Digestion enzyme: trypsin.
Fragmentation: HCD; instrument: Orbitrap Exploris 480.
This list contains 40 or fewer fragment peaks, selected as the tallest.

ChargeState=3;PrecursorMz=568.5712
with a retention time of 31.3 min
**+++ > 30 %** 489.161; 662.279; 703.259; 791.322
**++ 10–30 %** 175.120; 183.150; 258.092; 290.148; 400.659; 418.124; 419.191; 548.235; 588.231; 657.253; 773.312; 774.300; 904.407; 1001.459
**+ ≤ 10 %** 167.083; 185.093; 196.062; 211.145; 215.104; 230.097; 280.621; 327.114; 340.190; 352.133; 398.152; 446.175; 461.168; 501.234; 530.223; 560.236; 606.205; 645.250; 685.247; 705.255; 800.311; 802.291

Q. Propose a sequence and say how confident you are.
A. {"PC[Carbamidomethyl]C[Carbamidomethyl]AVDPIENEEDR": 0.99}

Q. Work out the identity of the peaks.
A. 791.322 [y6] | 703.259 [b6] | 662.279 [y5] | 489.161 [b4] | 588.231 [b5] | 175.120 [y1] | 183.150 [int(PI-CO)] | 773.312 [y6-H2O] | 418.124 [b3] | 774.300 [y6-NH3] | 904.407 [y7] | 258.092 [b2] | 290.148 [y2] | 1001.459 [y8] | 419.191 [y3] | 548.235 [y4] | 645.250 [y5-NH3] | 211.145 [int(PI)] | 560.236 [a5] | 800.311 [b7] | 446.175 [int(C[Carbamidomethyl]AVD)] | 685.247 [b6-H2O] | 501.234 [y8++] | 530.223 [y4-H2O] | 230.097 [a2] | 461.168 [a4] | 340.190 [int(PIE)] | 215.104 [int(VD)]